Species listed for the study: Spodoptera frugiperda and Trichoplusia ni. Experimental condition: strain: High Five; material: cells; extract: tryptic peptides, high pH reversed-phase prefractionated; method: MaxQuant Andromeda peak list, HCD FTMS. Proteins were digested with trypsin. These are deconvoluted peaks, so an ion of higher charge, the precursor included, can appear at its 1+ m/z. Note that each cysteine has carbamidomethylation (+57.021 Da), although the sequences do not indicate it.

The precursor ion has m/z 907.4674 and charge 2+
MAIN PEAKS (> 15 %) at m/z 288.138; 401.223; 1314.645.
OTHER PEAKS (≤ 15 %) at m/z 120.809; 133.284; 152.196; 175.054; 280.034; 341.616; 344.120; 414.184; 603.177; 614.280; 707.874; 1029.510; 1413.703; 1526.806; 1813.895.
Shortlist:
#1 (carb)-MIIVPTSPYSHQELR (confidence 40%)
Precursor neutral mass: 1812.920 Da
Interpreted peaks:
y11	1314.65
b2	288.14
b3	401.22
b1	175.05
y8	1029.51
y12	1413.70
y13	1526.81